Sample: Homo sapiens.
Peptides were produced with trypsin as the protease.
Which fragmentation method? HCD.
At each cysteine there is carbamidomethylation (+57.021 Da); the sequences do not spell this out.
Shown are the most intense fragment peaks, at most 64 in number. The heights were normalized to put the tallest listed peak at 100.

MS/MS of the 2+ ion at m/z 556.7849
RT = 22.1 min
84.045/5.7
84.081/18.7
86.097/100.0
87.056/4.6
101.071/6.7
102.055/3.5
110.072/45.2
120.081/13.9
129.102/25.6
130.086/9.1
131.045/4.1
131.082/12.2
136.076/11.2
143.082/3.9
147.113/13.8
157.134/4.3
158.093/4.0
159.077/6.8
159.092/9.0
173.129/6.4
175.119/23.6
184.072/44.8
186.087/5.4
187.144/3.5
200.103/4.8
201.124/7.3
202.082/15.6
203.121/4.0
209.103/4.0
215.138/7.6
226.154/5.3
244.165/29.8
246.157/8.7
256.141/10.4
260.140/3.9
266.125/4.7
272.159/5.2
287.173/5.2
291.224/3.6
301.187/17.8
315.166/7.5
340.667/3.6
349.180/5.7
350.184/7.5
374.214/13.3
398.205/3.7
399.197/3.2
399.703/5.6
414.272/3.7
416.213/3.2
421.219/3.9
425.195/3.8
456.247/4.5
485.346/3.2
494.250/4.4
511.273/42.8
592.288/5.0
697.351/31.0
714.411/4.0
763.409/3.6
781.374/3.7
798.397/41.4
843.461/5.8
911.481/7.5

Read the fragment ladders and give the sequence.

Precursor at m/z 556.7849 and 2+, hence neutral mass 1111.555 Da.

y series, read from the C-terminus, beginning at water plus a proton (19.018):
y1 175.119: +156.101 = R
y2 246.157: +71.038 = A
y3 374.214: +128.057 = Q
y4 511.273: +137.059 = H
y5 697.351: +186.078 = W
y6 798.397: +101.046 = T
y7 911.481: +113.084 = L/I
From the final y ion to the full peptide (MH+): 201.08 = tentatively N + S, order unknown

b series | from N-terminus | start H+ (1.007):
b1 131.045: +130.038 = S with the terminal +43.01
b2 202.082: +71.037 = A
b3 315.166: +113.084 = L/I
b4 416.213: +101.047 = T

The matched peptide is [Carbamyl]-SALTWHQAR, calculated mass 1111.552 Da. Telling L from I takes more than these masses.

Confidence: 99%
Fragment matches: 86.097 [Imm-L/I], 110.072 [Imm-H], 184.072 [b2-H2O], 511.273 [y4], 798.397 [y6], 697.351 [y5], 175.119 [y1], 202.082 [b2], 374.214 [y3], 256.141 [y4 2+], 159.092 [Imm-W], 246.157 [y2], 215.138 [LT internal], 911.481 [y7], 315.166 [b3], 101.071 [Imm-Q], 84.045 [Imm-Q-NH3], 349.180 [y5 2+], 399.703 [y6 2+], 287.173 [a3], 200.103 [QA internal], 266.125 [HQ internal], 456.247 [y7 2+], 494.250 [y4-NH3], 131.045 [b1], 158.093 [y1-NH3], 425.195 [TWH internal], 398.205 [b4-H2O], 781.374 [y6-NH3], 340.667 [y5-NH3 2+], 187.144 [LT-CO internal], 416.213 [b4]